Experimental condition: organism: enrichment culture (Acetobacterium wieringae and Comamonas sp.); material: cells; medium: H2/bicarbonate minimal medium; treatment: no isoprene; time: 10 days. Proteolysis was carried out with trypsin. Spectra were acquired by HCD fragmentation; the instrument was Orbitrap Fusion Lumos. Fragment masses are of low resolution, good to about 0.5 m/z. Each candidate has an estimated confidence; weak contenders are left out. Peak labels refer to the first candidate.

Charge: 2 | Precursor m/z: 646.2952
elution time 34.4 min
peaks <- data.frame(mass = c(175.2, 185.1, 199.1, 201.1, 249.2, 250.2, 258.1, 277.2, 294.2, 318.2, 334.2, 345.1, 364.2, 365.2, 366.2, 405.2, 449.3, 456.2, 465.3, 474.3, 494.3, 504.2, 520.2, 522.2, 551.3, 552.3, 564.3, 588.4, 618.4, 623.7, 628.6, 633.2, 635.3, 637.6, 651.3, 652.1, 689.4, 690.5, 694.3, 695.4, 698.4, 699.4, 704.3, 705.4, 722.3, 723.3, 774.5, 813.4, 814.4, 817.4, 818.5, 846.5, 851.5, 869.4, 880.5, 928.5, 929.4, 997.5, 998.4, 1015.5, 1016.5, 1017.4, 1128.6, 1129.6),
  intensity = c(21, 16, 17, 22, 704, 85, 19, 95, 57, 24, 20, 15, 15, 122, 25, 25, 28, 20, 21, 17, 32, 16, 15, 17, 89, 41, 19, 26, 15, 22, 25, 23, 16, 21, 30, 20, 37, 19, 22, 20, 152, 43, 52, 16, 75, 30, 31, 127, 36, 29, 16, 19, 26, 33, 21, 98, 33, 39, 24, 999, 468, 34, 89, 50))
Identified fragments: 294.2 = y2 +FK; 365.2 = y3 +A; 494.3 = y4 +E; 551.3 = y5 +G; 698.4 = y6 +F; 813.4 = y7 +D; 928.5 = y8 +D; 1015.5 = y9 +S; 1128.6 = y10 +I; 277.2 = b2 +YI; 364.2 = b3 +S; 997.5 = y9-H2O; 249.2 = a2; 366.2 = y3 isotope; 552.3 = y5 isotope; 699.4 = y6 isotope; 814.4 = y7 isotope; 929.4 = y8 isotope; 1016.5 = y9 isotope; 1129.6 = y10 isotope
Putative IDs:
1. YISDDFGEAFK, probability 99%
Mods: none; Monoisotopic mass: 1290.5768 Da; Error: -0.8 ppm; Observed mass: 1290.576 Da